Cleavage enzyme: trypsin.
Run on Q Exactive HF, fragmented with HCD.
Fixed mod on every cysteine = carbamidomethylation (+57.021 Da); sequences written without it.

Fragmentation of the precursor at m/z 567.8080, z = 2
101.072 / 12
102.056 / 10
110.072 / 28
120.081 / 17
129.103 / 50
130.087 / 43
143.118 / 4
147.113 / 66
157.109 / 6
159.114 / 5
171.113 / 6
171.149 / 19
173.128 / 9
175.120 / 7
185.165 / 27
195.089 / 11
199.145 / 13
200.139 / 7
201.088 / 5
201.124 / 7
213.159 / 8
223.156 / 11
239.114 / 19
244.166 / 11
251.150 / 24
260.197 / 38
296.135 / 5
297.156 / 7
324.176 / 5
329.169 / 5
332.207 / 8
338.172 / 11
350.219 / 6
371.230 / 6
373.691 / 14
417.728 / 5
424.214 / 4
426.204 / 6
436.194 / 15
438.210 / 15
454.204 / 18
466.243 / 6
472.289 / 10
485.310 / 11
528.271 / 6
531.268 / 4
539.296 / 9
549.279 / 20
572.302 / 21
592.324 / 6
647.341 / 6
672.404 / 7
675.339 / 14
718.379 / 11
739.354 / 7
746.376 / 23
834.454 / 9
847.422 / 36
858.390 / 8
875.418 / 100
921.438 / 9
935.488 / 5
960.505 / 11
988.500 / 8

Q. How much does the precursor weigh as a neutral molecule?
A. By the relation M = (m/z − 1.00728) × 2, M is 1133.601 Da.

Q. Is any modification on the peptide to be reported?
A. No, nothing to report.

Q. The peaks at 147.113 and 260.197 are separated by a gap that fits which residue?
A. Delta = 113.084; match: leucine or isoleucine (L/I) (residue mass 113.084).

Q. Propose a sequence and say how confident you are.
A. RHFSFAEIK (98%)

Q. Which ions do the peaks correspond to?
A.
102.056 E immonium
110.072 H immonium
120.081 F immonium
129.103 y1-H2O
130.087 y1-NH3
147.113 y1
201.088 internal AE
260.197 y2
329.169 b5-H2O++
338.172 b5++
371.230 y3-H2O
373.691 b6++
424.214 b3-NH3
438.210 b7++
528.271 b4
647.341 a5
675.339 b5
718.379 a6
746.376 b6
847.422 a7
858.390 b7-NH3
875.418 b7
960.505 a8
988.500 b8

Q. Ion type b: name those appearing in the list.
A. b4, b5, b6, b7 and b8.

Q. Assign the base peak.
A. Ion: b7. m/z: 875.418. Corresponds to the first 7 residues (RHFSFAE), charge 1+.

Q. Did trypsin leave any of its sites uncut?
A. The missed-cleavage count is 1, with no cut after R1.